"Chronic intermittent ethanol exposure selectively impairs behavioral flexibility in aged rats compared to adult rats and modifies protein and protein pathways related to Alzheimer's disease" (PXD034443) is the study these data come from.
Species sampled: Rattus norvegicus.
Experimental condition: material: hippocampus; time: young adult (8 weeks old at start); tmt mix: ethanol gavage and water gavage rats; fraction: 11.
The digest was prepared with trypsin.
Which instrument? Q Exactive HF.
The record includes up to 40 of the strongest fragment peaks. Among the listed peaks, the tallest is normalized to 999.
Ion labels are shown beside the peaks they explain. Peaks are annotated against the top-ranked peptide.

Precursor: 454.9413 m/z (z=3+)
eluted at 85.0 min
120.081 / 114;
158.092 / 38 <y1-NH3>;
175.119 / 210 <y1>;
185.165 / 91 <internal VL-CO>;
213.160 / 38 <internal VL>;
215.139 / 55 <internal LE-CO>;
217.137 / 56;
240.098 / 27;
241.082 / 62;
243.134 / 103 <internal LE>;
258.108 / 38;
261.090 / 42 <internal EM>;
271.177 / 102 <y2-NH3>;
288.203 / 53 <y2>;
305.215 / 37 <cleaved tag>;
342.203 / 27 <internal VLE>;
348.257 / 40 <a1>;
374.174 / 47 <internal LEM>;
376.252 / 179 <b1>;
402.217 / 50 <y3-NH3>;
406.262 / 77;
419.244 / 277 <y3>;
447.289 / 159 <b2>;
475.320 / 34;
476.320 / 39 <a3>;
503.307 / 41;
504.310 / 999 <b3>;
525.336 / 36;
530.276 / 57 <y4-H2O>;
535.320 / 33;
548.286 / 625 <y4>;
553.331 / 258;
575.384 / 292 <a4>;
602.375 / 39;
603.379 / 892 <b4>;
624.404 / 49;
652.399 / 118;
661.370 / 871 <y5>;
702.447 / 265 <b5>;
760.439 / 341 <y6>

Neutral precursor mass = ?
It is 1361.802 Da, since (m/z − 1.00728) × 3 gives that value.

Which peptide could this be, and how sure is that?
[TMTpro]-AAGVVLEMIR
P(correct): 99%
Other possibilities: none found